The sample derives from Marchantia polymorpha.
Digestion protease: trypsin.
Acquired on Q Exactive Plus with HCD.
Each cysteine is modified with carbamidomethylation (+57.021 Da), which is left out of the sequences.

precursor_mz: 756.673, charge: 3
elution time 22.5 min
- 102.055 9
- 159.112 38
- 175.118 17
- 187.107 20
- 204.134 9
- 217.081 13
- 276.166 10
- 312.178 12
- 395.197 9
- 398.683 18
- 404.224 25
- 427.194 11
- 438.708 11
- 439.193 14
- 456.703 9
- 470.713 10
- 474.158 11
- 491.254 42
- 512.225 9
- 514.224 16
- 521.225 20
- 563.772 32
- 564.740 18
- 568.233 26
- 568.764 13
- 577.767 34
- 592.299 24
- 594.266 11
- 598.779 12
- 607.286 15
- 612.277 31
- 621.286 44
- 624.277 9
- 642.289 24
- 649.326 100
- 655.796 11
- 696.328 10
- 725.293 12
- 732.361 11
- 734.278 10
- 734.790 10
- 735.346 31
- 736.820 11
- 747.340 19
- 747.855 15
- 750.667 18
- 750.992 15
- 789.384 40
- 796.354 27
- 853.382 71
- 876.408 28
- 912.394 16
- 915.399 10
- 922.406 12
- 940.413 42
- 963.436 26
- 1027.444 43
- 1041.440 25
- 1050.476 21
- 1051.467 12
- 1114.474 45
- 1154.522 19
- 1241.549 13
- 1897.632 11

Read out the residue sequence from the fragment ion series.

The precursor is at m/z 756.673, its charge is 3+, and its neutral mass is 2266.997 Da.

y series, reading in from the C-terminus, initial value water plus a proton (19.018):
y1 175.118: +156.100 = R
y2 276.166: +101.048 = T
y(n) 404.224: +128.058 = a gap, perhaps Q, or A + G
y(n) 491.254: +87.030 = S
y(n) 592.299: +101.045 = T
y(n) 649.326: +57.027 = G
y(n) 796.354: +147.028 = M(+15.99)
y(n) 853.382: +57.028 = G
y(n) 940.413: +87.031 = S
y(n) 1027.444: +87.031 = S
y(n) 1114.474: +87.030 = S
From the last y ion up to MH+: 1153.53 = unidentified residues

b-ion series, N-terminus onward, starting at 1.007 (a proton):
b2 187.107: +186.100 = a gap, perhaps S + V
b4 439.193: +252.086 = a gap, perhaps D + H
b5 568.233: +129.040 = E
b6 696.328: +128.095 = K
b8 912.394: +216.066 = a gap, perhaps D + T, or E + S
b9 1041.440: +129.046 = E
b10 1154.522: +113.082 = L/I
b11 1241.549: +87.027 = S

Together the steps give {186.100}{252.086}EK{216.066}ELSSSGM[Oxidation]GTS{128.058}TR, with each open stretch written as its mass. Mass does not tell L from I, so L stands for either.

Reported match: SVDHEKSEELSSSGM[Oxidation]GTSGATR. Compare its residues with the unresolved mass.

186.100: SV, 186.100 by calculation
252.086: DH, 252.086 by calculation
216.066: SE, 216.075 by calculation
128.058: GA, 128.059 by calculation
Its calculated mass is 2266.997 Da, and the precursor gives 2266.997.

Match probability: 0.99
Identified fragments: {"102.055": "Imm-E", "159.112": "a2", "175.118": "y1", "187.107": "b2", "217.081": "internal SE", "276.166": "y2", "395.197": "y9-CH4SO²⁺", "398.683": "y8²⁺", "404.224": "y4", "427.194": "y9²⁺", "438.708": "y10-CH4SO²⁺", "439.193": "b4", "456.703": "b8²⁺", "470.713": "y10²⁺", "491.254": "y5", "512.225": "b9-H2O²⁺", "514.224": "y11²⁺", "521.225": "b9²⁺", "568.233": "b5", "568.764": "b10-H2O²⁺", "577.767": "b10²⁺", "592.299": "y6", "612.277": "b11-H2O²⁺", "621.286": "b11²⁺", "649.326": "y7", "655.796": "b12-H2O²⁺", "696.328": "b6", "732.361": "y8-CH4SO", "736.820": "b14²⁺", "750.667": "parent-H2O³⁺", "750.992": "parent-NH3³⁺", "789.384": "y9-CH4SO", "796.354": "y8", "853.382": "y9", "876.408": "y10-CH4SO", "912.394": "b8", "915.399": "y18²⁺", "922.406": "y10-H2O", "940.413": "y10", "1027.444": "y11", "1041.440": "b9", "1050.476": "y12-CH4SO", "1114.474": "y12", "1154.522": "b10", "1241.549": "b11"}